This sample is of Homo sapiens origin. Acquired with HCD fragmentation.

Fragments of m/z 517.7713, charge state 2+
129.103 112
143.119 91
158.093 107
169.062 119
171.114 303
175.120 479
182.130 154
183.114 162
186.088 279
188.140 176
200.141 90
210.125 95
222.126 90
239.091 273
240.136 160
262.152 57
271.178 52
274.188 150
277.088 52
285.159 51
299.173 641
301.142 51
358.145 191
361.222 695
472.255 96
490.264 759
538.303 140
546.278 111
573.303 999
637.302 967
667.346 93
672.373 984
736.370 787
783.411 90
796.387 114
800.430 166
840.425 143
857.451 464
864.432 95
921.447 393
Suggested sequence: LGQVM(ox)ESVR
ID confidence: secure, 99%
Other possibilities: none in contention
Chemical formula: C42H75N13O15S
Calculated monoisotopic mass: 1033.5226 Da
Error: +5.2 ppm
Share of listed intensity explained: 78%
Backbone bonds with an ion: 8 of 8
Protein match: Golgin subfamily A member 2 (GOLGA2, Q08379)
Location: 379-387
Taxon: Homo sapiens
Neutral mass: 1033.528 Da
Peak identities: {"a2": 143.119, "y1-17": 158.093, "b2": 171.114, "y1": 175.120, "internal GQ": 186.088, "a3": 271.178, "y2": 274.188, "internal M(ox)E": 277.088, "internal GQV": 285.159, "b3": 299.173, "y3": 361.222, "y4-18": 472.255, "y4": 490.264, "y5-64": 573.303, "y5": 637.302, "y6-64": 672.373, "y6": 736.370, "y7-64": 800.430, "y8-64": 857.451, "y7": 864.432, "y8": 921.447}